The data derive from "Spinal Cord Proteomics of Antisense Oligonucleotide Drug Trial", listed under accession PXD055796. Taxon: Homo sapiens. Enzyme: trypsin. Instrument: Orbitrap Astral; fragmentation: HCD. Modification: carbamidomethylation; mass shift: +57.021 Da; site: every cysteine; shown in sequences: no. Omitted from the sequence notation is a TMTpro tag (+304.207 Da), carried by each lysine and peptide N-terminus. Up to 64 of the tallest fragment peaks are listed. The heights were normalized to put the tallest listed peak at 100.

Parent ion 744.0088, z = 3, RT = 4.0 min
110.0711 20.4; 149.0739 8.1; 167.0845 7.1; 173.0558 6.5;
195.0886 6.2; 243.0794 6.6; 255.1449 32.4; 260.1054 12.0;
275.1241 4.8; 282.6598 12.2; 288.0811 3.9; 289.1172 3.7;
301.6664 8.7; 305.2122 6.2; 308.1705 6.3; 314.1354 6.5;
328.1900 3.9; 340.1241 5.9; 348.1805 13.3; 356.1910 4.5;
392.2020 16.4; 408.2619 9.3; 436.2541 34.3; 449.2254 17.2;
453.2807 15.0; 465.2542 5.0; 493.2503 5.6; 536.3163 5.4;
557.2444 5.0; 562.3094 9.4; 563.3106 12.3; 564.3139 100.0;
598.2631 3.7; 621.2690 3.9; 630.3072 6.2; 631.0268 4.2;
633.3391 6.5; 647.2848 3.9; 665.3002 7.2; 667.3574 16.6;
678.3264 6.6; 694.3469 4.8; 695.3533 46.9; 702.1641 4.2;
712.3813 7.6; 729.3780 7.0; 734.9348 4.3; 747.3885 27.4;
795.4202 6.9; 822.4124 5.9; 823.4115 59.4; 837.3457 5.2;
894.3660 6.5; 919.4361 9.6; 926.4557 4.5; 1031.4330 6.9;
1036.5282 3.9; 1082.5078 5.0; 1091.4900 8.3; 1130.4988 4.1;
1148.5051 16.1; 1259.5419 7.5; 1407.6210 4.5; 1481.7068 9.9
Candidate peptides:
  MQMQMQGGDGDGGALGHHV (confidence 0.99)
Modifications: only the fixed ones | Elemental formula: C84[13C]7H145N27[15N]2O30S3 | Precursor error: -0.2 ppm | Matched intensity: 68% | Bonds covered: 12 of 18 | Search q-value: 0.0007 | Source protein: Septin-2 (SEPTIN2, Q15019) | Position in protein: 343-361 | Peptide ends: one end was not made by the enzyme
Assignments:
564.3139: b2
823.4115: b4
695.3533: b3
436.2541: b1
255.1449: y2
747.3885: y8
110.0711: Imm-H
449.2254: y4
667.3574: a3
392.2020: y3
1148.5051: y13
260.1054: internal-QM
919.4361: y10
562.3094: y5
408.2619: a1
1091.4900: y12
1259.5419: y14-17
795.4202: a4
678.3264: b3-17
173.0558: internal-GD
308.1705: internal-LGH
195.0886: internal-GH
305.2122: whole tag
536.3163: a2
1082.5078: b6
275.1241: internal-HH
1130.4988: y13-18
288.0811: internal-DGD